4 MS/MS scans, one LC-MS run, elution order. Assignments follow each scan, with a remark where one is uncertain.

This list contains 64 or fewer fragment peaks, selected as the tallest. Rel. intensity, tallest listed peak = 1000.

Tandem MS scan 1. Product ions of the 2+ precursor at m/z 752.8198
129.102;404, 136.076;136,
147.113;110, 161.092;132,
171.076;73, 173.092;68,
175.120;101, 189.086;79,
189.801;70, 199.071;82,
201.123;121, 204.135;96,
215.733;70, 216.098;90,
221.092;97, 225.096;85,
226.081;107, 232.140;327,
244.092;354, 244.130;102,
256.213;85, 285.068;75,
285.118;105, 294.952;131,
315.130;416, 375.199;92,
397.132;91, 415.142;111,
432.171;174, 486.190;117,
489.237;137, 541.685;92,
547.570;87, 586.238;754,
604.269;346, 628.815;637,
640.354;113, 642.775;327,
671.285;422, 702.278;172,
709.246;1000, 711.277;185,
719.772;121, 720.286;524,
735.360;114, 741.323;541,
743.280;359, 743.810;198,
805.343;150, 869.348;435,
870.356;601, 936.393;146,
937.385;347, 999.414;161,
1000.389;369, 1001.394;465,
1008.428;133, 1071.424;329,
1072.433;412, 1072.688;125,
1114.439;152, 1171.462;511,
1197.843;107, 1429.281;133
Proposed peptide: YGIGDEEHDQEGR (almost certain, 99%)
Formula: C61H89N19O26
Backbone bonds with an ion: 11 of 12
Taxon: Homo sapiens
Order not fixed by the main ion series: Q10-E11
Annotation: {"imm. Y": 136.076, "y(1)+": 175.120, "b(2)+": 221.092, "y(2)+": 232.140, "internal QEG": 315.130, "y(4)+": 489.237, "y(10)++": 586.238, "y(5)+": 604.269, "y(11)++": 642.775, "y(12)++": 671.285, "y(6)+": 741.323, "parent-H2O++": 743.810, "y(7)+": 870.356, "y(8)+": 999.414, "y(9)+": 1114.439, "y(10)+": 1171.462}

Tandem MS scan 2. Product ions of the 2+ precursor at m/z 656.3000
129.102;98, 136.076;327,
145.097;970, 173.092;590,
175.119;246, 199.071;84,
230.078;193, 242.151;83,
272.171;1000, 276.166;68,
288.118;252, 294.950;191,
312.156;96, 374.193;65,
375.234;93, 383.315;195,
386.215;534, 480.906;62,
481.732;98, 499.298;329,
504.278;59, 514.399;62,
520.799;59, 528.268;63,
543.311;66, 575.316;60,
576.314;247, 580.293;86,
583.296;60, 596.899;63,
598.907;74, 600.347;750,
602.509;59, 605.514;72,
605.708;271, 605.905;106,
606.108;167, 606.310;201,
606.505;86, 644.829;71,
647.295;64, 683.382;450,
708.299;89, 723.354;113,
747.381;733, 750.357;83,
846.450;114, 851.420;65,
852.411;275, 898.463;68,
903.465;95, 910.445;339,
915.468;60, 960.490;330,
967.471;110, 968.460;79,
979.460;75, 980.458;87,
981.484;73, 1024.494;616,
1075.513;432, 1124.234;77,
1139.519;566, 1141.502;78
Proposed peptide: TADGGYM[Oxidation]TLNPR (almost certain, 99%)
Formula: C54H86N16O20S
Backbone bonds with an ion: 10 of 11
Order not fixed by the main ion series: T1-A2
Annotation: {"imm. Y": 136.076, "a(2)+": 145.097, "b(2)+": 173.092, "y(1)+": 175.119, "internal DGG": 230.078, "y(2)+": 272.171, "b(3)+": 288.118, "y(6)++": 374.193, "y(3)+": 386.215, "y(4)+": 499.298, "y(5)+": 600.347, "parent-H2O++": 647.295, "y(6)-CH4SO+": 683.382, "y(6)+": 747.381, "y(7)-CH4SO+": 846.450, "y(8)-CH4SO+": 903.465, "y(7)+": 910.445, "y(9)-CH4SO+": 960.490, "y(8)+": 967.471, "y(9)+": 1024.494, "y(10)-CH4SO+": 1075.513, "y(10)+": 1139.519}

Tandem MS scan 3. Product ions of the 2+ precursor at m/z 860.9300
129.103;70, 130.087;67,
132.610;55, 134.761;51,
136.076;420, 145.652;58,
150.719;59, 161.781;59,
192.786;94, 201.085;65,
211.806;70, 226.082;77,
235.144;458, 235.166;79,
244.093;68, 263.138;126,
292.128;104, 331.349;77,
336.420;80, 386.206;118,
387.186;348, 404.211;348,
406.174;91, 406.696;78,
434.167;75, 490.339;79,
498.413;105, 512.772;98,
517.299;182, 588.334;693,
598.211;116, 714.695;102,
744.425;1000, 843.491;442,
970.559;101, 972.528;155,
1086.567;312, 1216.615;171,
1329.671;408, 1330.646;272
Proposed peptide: VYQNENEVGVAIQEK at M+1 (more likely than not, 80%) or VYQN[Deamidated]ENEVGVAIQEK (less likely, 5%)
Taxon: Homo sapiens
Annotation under the best match: {"y(1)-H2O+": 129.103, "y(1)-NH3+": 130.087, "imm. Y": 136.076, "internal NE-H2O": 226.082, "a(2)+": 235.144, "internal NE": 244.093, "b(2)+": 263.138, "internal YQ": 292.128, "y(3)-H2O+": 386.206, "y(3)-NH3+": 387.186, "y(3)+": 404.211, "internal YQN": 406.174, "y(4)+": 517.299, "y(5)+": 588.334, "y(7)+": 744.425, "y(8)+": 843.491, "y(9)+": 972.528, "y(10)+": 1086.567, "y(12)+": 1329.671}

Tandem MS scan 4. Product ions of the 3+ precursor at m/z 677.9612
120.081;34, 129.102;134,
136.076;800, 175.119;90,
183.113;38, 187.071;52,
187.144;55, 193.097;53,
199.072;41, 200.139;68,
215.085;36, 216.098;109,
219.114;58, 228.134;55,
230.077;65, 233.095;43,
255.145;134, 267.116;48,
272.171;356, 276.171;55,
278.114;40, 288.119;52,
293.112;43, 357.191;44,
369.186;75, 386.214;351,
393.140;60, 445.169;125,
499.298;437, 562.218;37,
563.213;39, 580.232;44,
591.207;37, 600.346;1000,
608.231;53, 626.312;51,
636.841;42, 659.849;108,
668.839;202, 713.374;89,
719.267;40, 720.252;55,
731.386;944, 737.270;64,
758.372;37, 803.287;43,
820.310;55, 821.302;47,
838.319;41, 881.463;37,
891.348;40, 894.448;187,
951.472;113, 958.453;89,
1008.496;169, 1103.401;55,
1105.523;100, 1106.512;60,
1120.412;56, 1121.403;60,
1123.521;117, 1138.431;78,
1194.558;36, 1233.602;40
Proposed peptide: TNNDYETADGGYMTLNPR (almost certain, 99%)
Formula: C84H126N24O33S
Backbone bonds with an ion: 15 of 17
Order not fixed by the main ion series: T1-N2, N3-D4
Annotation: {"imm. Y": 136.076, "y(1)+": 175.119, "internal AD": 187.071, "b(2)-NH3+": 199.072, "internal LN-CO": 200.139, "internal MT-H2O": 215.085, "b(2)+": 216.098, "internal LN": 228.134, "internal ND": 230.077, "internal MT": 233.095, "y(2)-NH3+": 255.145, "y(2)+": 272.171, "internal GGY": 278.114, "internal TAD": 288.119, "internal YE": 293.112, "y(6)-H2O++": 357.191, "y(3)-NH3+": 369.186, "y(3)+": 386.214, "internal NDY": 393.140, "b(4)+": 445.169, "y(4)+": 499.298, "a(5)+": 580.232, "b(5)-NH3+": 591.207, "y(5)+": 600.346, "b(5)+": 608.231, "y(6)-H2O+": 713.374, "b(6)-H2O+": 719.267, "b(6)-NH3+": 720.252, "y(6)+": 731.386, "b(6)+": 737.270, "b(7)-H2O+": 820.310, "b(7)-NH3+": 821.302, "b(7)+": 838.319, "b(8)-H2O+": 891.348, "y(7)+": 894.448, "y(8)+": 951.472, "y(9)+": 1008.496, "b(11)-H2O+": 1120.412, "b(11)-NH3+": 1121.403, "y(10)+": 1123.521, "b(11)+": 1138.431, "y(11)+": 1194.558}

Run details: organism=Homo sapiens. The method of fragmentation was HCD.